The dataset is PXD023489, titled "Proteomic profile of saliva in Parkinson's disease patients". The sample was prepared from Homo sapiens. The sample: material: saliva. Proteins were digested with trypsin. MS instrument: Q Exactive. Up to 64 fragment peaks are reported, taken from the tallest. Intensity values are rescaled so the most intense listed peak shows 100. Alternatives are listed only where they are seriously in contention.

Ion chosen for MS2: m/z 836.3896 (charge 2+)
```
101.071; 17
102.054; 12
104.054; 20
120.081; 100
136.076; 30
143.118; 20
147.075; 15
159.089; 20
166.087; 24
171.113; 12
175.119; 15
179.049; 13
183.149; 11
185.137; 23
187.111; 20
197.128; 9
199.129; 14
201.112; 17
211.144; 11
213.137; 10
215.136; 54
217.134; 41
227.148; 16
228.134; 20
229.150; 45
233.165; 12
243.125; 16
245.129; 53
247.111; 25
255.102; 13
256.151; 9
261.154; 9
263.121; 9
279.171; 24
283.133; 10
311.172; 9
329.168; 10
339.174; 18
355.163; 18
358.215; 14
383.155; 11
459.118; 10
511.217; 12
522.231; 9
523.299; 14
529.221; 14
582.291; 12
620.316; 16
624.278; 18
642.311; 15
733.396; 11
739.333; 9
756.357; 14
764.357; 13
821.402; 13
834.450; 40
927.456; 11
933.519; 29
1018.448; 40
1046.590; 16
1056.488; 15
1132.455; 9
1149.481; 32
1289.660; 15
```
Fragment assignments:
166.087  y1 +F
279.171  y2 +I
523.299  y4 +PF
529.221  b5
642.311  b6 +L
756.357  b7 +N
1018.448  b9 +FD
1149.481  b10 +M
383.155  b4-H2O
511.217  b5-H2O
739.333  b7-NH3
1132.455  b10-NH3
102.054  a1
358.215  internal-PFI
101.071  Q immonium
104.054  M immonium
120.081  F immonium
Plausible peptides: {"EGDVQLNFDMPFIF": "99%"}
Formula: C78H110N16O23S
Error: -0.2 ppm
Share of listed intensity explained: 31%
Backbone bonds with an ion: 7 of 13
Neutral mass: 1670.765 Da
Specificity: one end was not made by the enzyme
Order not fixed by the main ion series: E1-Q5, F8-D9, P11-F12